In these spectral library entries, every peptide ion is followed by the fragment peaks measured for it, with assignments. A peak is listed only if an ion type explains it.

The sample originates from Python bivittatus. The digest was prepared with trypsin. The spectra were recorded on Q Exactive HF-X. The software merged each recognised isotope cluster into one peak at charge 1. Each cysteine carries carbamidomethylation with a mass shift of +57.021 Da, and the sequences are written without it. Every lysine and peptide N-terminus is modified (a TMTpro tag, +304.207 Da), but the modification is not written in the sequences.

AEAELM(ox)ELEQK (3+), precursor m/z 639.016
[705.374, 999] b4, [451.320, 849] y1, [818.458, 669] b5, [708.422, 293] y3, [305.215, 256] cleaved tag,
[579.379, 247] y2, [277.085, 200] internal M(ox)E, [576.332, 198] b3, [562.352, 154] y2-NH3, [965.493, 145] b6,
[1030.539, 136] b7-CH4SO, [505.294, 131] b2, [800.447, 119] b5-H2O, [1094.537, 112] b7, [259.075, 108] internal M(ox)E-H2O,
[690.410, 91] y3-H2O, [390.169, 89] internal ELM(ox), [677.379, 83] a4, [243.134, 79] internal EL, [215.139, 75] internal EL-CO,
[821.505, 67] y4
P(correct): 99%

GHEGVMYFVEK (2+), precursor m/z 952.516
[451.320, 999] y1, [784.428, 987] b5, [915.468, 834] b6, [1078.531, 736] b7, [628.338, 734] b3,
[580.363, 725] y2, [1225.600, 566] b8, [826.500, 559] y4, [499.295, 552] b2, [685.359, 531] b4,
[679.432, 516] y3, [756.433, 513] a5, [1120.603, 489] y6, [362.236, 423] b1, [305.214, 401] cleaved tag,
[471.300, 257] a2, [1050.536, 227] a7, [989.563, 182] y5, [1197.606, 169] a8, [600.343, 168] a3
P(correct): 99%

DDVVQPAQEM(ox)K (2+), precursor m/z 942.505
[861.463, 999] b5, [733.405, 633] b4, [535.268, 618] b2, [1023.546, 537] y6, [634.337, 470] b3,
[959.548, 363] y6-CH4SO, [451.320, 229] y1, [420.241, 208] b1, [534.357, 165] y2-CH4SO, [663.399, 134] y3-CH4SO,
[833.469, 129] a5, [305.214, 128] cleaved tag, [1087.607, 105] y7-CH4SO, [1029.553, 104] b7, [705.410, 100] a4,
[598.355, 96] y2, [1157.613, 96] b8, [1134.582, 88] y7-NH3, [727.399, 84] y3, [1151.604, 84] y7,
[791.458, 80] y4-CH4SO, [1186.675, 79] y8-CH4SO, [606.342, 75] a3, [855.457, 61] y4, [1285.749, 60] y9-CH4SO
P(correct): 99%

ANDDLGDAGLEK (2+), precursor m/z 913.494
[821.506, 999] y5, [451.320, 887] y1, [1005.481, 880] b7, [720.349, 846] b4, [305.215, 524] cleaved tag,
[605.322, 486] b3, [376.252, 446] b1, [1106.638, 441] y8, [993.555, 426] y7, [750.468, 376] y4,
[1375.666, 359] b11, [580.363, 350] y2, [833.433, 329] b5, [1221.665, 309] y9, [1246.627, 268] b10,
[1076.520, 249] b8, [1133.541, 246] b9, [890.454, 156] b6, [1450.734, 152] y11, [490.294, 146] b2,
[693.446, 135] y3
P(correct): 99%